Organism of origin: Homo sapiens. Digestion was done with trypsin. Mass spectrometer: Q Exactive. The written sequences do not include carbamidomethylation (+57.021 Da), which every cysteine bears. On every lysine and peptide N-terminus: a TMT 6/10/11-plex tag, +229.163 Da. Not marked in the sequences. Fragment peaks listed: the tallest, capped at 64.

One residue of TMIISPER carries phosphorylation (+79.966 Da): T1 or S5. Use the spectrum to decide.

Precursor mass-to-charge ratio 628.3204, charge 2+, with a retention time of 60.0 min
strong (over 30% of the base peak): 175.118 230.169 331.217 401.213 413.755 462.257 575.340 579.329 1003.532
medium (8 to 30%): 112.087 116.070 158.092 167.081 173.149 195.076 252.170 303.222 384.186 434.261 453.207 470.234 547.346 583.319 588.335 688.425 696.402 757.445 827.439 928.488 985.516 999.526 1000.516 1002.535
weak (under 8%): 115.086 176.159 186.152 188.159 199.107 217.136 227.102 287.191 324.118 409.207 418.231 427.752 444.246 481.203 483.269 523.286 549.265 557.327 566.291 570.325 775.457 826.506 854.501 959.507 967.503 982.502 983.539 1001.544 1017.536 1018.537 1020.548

Take b1 at 331.217, b2 at 462.257 and b3 at 575.340: this evidence fits S5 and not T1. It is on S5, making the peptide TMIIS[+79.9663]PER.

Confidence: almost certain, 99%
Identified fragments: y1 (175.118); y3 (401.213); b1 (331.217); b2 (462.257); b3 (575.340); b4 (688.425); y1-17 (158.092); y3-17 (384.186); y4-98 (470.234); y5-98 (583.319); y6-98 (696.402); y7-98 (827.439); b2-18 (444.246); b3-18 (557.327); b5-98 (757.445); b6-98 (854.501); b7-98 (983.539); a1 (303.222); a2 (434.261); a3 (547.346); precursor-98^2+ (579.329); int PE-28 (199.107); int PE (227.102); immonium R-17 (112.087); intact tag (230.169)